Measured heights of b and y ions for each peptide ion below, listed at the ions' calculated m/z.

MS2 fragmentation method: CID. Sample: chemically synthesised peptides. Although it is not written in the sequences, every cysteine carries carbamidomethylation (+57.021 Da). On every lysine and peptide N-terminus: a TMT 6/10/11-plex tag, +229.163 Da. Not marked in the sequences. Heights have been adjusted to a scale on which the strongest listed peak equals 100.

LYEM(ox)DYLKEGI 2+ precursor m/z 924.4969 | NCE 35
[343.254,16] [b1]
[506.318,16] [b2]
[607.320,6] [y8 2+]
[635.360,32] [b3]
[675.424,25] [y4]
[753.373,1] [y10 2+]
[765.918,24] [b8 2+]
[782.396,6] [b4]
[788.508,14] [y5]
[830.439,67] [b9 2+]
[858.950,20] [b10 2+]
[897.423,48] [b5]
[951.571,100] [y6]
[1060.486,6] [b6]
[1066.598,13] [y7]
[1173.570,10] [b7]
[1213.634,11] [y8]
[1342.676,8] [y9]
[1505.740,13] [y10]

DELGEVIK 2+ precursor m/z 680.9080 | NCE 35
[345.197,51] [b1]
[359.239,2] [y4 2+]
[376.276,61] [y1]
[474.240,67] [b2]
[489.360,49] [y2]
[587.324,44] [b3]
[588.428,65] [y3]
[644.345,23] [b4]
[717.471,15] [y4]
[773.388,80] [b5]
[774.492,100] [y5]
[872.456,60] [b6]
[887.576,54] [y6]
[985.540,45] [b7]
[1016.619,46] [y7]

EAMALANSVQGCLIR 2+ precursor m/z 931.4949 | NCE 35
[288.203,2] [y2]
[359.213,41] [b1]
[401.287,4] [y3]
[430.250,53] [b2]
[559.293,3] [y10 2+]
[561.318,77] [y4]
[618.339,20] [y5]
[632.328,98] [b4]
[651.353,7] [y12 2+]
[745.412,79] [b5]
[746.398,53] [y6]
[752.392,1] [y14 2+]
[816.449,50] [b6]
[845.466,16] [y7]
[932.498,1] [y8]
[1017.524,16] [b8]
[1046.541,55] [y9]
[1116.592,13] [b9]
[1117.578,100] [y10]
[1230.662,52] [y11]
[1244.651,15] [b10]
[1301.672,52] [b11]
[1432.740,26] [y13]
[1461.703,5] [b12]
[1503.777,30] [y14]
[1574.787,4] [b13]
[1687.871,12] [b14]

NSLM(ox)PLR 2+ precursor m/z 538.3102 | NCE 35
[175.119,37] [y1]
[288.203,1] [y2]
[344.213,21] [b1]
[366.707,2] [y6 2+]
[385.256,27] [y3]
[431.245,17] [b2]
[532.291,8] [y4]
[544.329,24] [b3]
[645.375,8] [y5]
[691.365,100] [b4]
[732.407,18] [y6]
[788.417,1] [b5]
[901.501,47] [b6]

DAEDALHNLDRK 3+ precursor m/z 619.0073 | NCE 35
[266.692,26] [y2 2+]
[345.197,4] [b1]
[376.276,10] [y1]
[380.748,1] [y4 2+]
[416.234,2] [b2]
[437.769,2] [y5 2+]
[491.246,6] [b7 2+]
[506.298,6] [y6 2+]
[532.377,5] [y2]
[545.277,5] [b3]
[548.267,8] [b8 2+]
[562.841,2] [y7 2+]
[598.359,100] [y8 2+]
[604.809,11] [b9 2+]
[647.404,2] [y3]
[655.873,6] [y9 2+]
[660.304,36] [b4]
[662.323,3] [b10 2+]
[720.394,4] [y10 2+]
[731.341,6] [b5]
[740.373,7] [b11 2+]
[760.488,2] [y4]
[844.425,10] [b6]
[874.531,1] [y5]
[1011.590,1] [y6]
[1323.638,10] [b10]

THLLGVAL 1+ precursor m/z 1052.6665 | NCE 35
[331.218,1] [b1]
[468.277,11] [b2]
[581.361,25] [b3]
[694.445,35] [b4]
[722.456,6] [y7]
[751.466,38] [b5]
[850.535,100] [b6]
[921.572,63] [b7]

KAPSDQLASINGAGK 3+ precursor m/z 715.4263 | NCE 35
[329.736,2] [b2 2+]
[338.203,5] [y5 2+]
[376.276,5] [y1]
[421.779,1] [b4 2+]
[433.297,15] [y2]
[473.780,52] [y8 2+]
[479.292,52] [b5 2+]
[504.334,9] [y3]
[543.321,10] [b6 2+]
[561.356,23] [y4]
[587.428,3] [b1]
[599.863,20] [b7 2+]
[635.382,37] [b8 2+]
[651.864,3] [y11 2+]
[658.465,7] [b2]
[675.399,24] [y5]
[678.898,100] [b9 2+]
[695.380,14] [y12 2+]
[735.440,11] [b10 2+]
[743.907,3] [y13 2+]
[755.518,2] [b3]
[788.483,6] [y6]
[792.461,13] [b11 2+]
[820.972,7] [b12 2+]
[856.491,14] [b13 2+]
[875.515,8] [y7]
[885.002,4] [b14 2+]
[946.552,6] [y8]
[957.577,5] [b5]
[1085.635,1] [b6]
[1187.695,4] [y10]
[1198.720,1] [b7]
[1269.757,2] [b8]

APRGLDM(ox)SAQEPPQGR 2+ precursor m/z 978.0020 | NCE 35
[301.207,1] [b1]
[398.260,5] [b2]
[457.252,1] [y4]
[537.284,5] [b8 2+]
[554.361,93] [b3]
[683.347,1] [y6]
[724.467,3] [b5]
[811.406,4] [y7]
[827.902,4] [y15 2+]
[839.494,100] [b6]
[862.435,1] [b14 2+]
[882.443,4] [y8]
[890.946,3] [b15 2+]
[969.475,9] [y9]
[986.529,1] [b7]
[1116.510,56] [y10]
[1231.537,1] [y11]
[1272.657,2] [b10]
[1401.643,69] [y13]
[1780.885,2] [b15]

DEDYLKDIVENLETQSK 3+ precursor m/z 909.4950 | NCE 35
[345.197,5] [b1]
[376.276,6] [y1]
[463.308,11] [y2]
[474.240,4] [b2]
[589.267,31] [b3]
[591.366,8] [y3]
[611.840,6] [b6 2+]
[669.353,100] [b7 2+]
[692.414,23] [y4]
[725.895,28] [b8 2+]
[752.330,4] [b4]
[752.906,2] [y11 2+]
[775.429,29] [b9 2+]
[821.457,22] [y5]
[839.951,19] [b10 2+]
[865.414,5] [b5]
[896.972,8] [b11 2+]
[931.535,5] [y12 2+]
[934.541,8] [y6]
[953.514,26] [b12 2+]
[988.077,3] [y13 2+]
[1018.035,34] [b13 2+]
[1048.584,13] [y7]
[1068.559,9] [b14 2+]
[1069.609,36] [y14 2+]
[1127.123,6] [y15 2+]
[1132.589,10] [b15 2+]
[1176.105,5] [b16 2+]
[1177.626,14] [y8]
[1191.644,7] [y16 2+]
[1222.672,1] [b6]
[1276.695,19] [y9]
[1337.699,3] [b7]
[1389.779,12] [y10]
[1450.783,1] [b8]
[1504.806,3] [y11]
[1549.851,1] [b9]
[1678.894,1] [b10]

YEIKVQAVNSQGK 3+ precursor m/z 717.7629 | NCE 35
[376.276,17] [y1]
[393.234,5] [b1]
[433.297,22] [y2]
[496.813,21] [b4 2+]
[522.276,17] [b2]
[546.347,23] [b5 2+]
[561.356,14] [y3]
[610.376,42] [b6 2+]
[635.360,8] [b3]
[645.895,77] [b7 2+]
[648.388,36] [y4]
[695.429,100] [b8 2+]
[752.450,68] [b9 2+]
[758.964,9] [y10 2+]
[762.431,43] [y5]
[795.966,16] [b10 2+]
[815.506,14] [y11 2+]
[859.996,25] [b11 2+]
[861.499,29] [y6]
[880.028,18] [y12 2+]
[888.506,13] [b12 2+]
[932.536,19] [y7]
[992.618,5] [b4]
[1060.595,10] [y8]
[1091.687,5] [b5]
[1159.663,6] [y9]
[1219.745,1] [b6]
[1290.782,3] [b7]
[1389.851,3] [b8]